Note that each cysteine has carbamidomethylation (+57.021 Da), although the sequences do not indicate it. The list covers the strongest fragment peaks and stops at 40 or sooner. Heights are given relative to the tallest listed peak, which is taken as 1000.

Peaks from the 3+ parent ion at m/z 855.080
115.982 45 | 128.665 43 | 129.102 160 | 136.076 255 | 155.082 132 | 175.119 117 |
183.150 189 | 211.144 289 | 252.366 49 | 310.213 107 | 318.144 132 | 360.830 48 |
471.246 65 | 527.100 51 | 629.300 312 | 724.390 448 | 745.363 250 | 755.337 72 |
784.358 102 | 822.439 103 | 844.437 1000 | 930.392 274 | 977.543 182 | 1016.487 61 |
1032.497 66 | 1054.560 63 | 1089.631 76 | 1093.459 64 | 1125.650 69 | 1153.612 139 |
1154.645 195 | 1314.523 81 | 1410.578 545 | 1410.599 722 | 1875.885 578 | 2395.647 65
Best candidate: RIM[+15.9949]EAAGVPIVPGYYGEDQNPDR
Probability: 90%
Lower-ranked matches: nothing close
Modified residues: oxidation on M3
Backbone bonds with an ion: 10 of 22
Observed mass: 2562.218 Da
Order taken from the database: R1-A6, P12-Y14, G16-D18, Q19-D22
What each peak is: 844.437 = b8 | 1410.599 = y12 | 1875.885 = y17 | 629.300 = y5 | 211.144 = PI internal | 930.392 = y8 | 136.076 = imm(Y) | 745.363 = b7 | 183.150 = PI-CO internal | 318.144 = PGY internal | 155.082 = PG internal | 175.119 = y1 | 310.213 = VPI internal | 755.337 = y13++ | 471.246 = b9++ | 1093.459 = y9 | 1054.560 = b10

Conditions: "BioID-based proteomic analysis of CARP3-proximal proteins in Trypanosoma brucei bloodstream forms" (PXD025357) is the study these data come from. Biological source: Trypanosoma brucei. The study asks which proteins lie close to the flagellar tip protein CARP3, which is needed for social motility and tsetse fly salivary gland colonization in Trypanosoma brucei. Recorded for this sample: material: cells; time: bloodstream form. Proteolytic enzyme: trypsin. The measurements were made on Q Exactive. Fragments with a clear isotope pattern were recalculated as singly charged ions.